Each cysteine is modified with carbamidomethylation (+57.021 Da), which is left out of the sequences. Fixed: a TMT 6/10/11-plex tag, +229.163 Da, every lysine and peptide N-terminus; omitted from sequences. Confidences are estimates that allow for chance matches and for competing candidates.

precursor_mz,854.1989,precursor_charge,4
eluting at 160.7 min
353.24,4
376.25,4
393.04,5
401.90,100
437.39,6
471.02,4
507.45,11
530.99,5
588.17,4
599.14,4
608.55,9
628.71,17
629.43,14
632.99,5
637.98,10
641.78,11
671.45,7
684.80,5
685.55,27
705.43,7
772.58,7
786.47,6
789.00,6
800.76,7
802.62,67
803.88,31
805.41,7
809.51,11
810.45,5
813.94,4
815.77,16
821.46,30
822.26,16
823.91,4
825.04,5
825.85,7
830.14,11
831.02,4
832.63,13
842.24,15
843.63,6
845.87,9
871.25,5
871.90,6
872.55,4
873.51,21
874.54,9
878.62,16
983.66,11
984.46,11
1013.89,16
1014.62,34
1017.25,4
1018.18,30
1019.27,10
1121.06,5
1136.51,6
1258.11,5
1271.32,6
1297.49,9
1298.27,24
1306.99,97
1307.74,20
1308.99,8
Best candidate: QELANSSDVTLPDRPLS(+79.97)PPLTAPPTMK
Conf.: 80%
Competing matches: QELANSS(+79.97)DVTLPDRPLSPPLTAPPTMK [5%]; QELANS(+79.97)SDVTLPDRPLSPPLTAPPTMK [5%]
From protein: Rap1 GTPase-activating protein 2 (Rap1gap2, Q5SVL6) | Residues: 10-36 | Organism: Mus musculus
What each peak is (best match): y5²⁺ 401.90; b22²⁺ 1306.99; y5 802.62; b17-H3PO4²⁺ 1018.18; y6 873.51; b14²⁺ 878.62; b16²⁺ 983.66; y2 507.45; y10²⁺ 641.78; y6 isotope 874.54; y3 608.55; y4 705.43; b13²⁺ 800.76; b4 671.45; b21²⁺ 1271.32; b22-H3PO4²⁺ 1258.11; y1 376.25; b6 872.55

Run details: Sample from Mus musculus. Proteins were digested with trypsin. Setup: Orbitrap Fusion, CID. MS2 resolution: low (0.5 m/z tolerance).